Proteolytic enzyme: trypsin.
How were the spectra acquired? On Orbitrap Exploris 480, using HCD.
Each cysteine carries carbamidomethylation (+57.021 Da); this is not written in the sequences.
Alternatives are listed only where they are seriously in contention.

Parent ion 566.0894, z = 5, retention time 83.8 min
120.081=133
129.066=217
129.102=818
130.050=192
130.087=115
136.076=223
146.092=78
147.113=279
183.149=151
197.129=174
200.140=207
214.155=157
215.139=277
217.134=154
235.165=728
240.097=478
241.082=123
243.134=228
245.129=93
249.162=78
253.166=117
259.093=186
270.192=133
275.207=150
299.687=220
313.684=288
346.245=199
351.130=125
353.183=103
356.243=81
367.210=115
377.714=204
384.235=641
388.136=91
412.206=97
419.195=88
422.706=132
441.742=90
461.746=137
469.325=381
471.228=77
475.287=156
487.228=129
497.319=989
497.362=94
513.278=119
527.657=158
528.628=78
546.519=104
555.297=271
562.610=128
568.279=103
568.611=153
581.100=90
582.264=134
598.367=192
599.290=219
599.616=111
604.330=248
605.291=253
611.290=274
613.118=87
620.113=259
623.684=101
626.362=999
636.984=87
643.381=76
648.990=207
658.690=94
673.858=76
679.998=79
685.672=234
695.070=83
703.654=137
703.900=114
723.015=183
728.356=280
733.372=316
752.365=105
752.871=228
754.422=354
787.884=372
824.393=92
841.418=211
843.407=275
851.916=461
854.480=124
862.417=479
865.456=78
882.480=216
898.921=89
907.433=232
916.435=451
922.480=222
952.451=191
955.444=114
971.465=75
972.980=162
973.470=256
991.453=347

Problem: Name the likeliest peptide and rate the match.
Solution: LRNIEQQLEQARDQLEEEEEAKK (0.99)

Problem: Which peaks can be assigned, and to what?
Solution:
147.113  y1 +K
275.207  y2 +K
346.245  y3 +A
475.287  y4 +E
604.330  y5 +E
733.372  y6 +E
245.129  y6³⁺
862.417  y7 +E
991.453  y8 +E
752.365  y12²⁺
787.884  y13²⁺ +A
851.916  y14²⁺ +Q
568.279  y14³⁺
916.435  y15²⁺ +E
611.290  y15³⁺
972.980  y16²⁺ +L
648.990  y16³⁺
270.192  b2 +LR
384.235  b3 +N
497.319  b4 +I
249.162  b4²⁺
626.362  b5 +E
313.684  b5²⁺
754.422  b6 +Q
377.714  b6²⁺
882.480  b7 +Q
441.742  b7²⁺
129.102  y1-H2O
130.087  y1-NH3
422.706  y7-H2O²⁺
487.228  y8-H2O²⁺
843.407  y14-NH3²⁺
907.433  y15-H2O²⁺
253.166  b2-NH3
367.210  b3-NH3
865.456  b7-NH3
356.243  a3
469.325  a4
598.367  a5
854.480  a7
200.140  int. AK
215.139  int. IE-CO
241.082  int. EE-H2O
243.134  int. IE
259.093  int. EE
388.136  int. EEE
471.228  int. QARD
513.278  int. RNIE
568.611  y14³⁺ 13C

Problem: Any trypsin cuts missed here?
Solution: 3 altogether: after R2, R12 and K22.

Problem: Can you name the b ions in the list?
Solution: b2, b3, b4, b5, b6 and b7.

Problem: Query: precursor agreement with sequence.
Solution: m/z (calc) = 566.0904; error = -1.7 ppm.

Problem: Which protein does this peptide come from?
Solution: Myosin heavy chain, non-muscle isoform X1 (LOC113492215, A0A7E5VAS2), residues 1335 to 1357.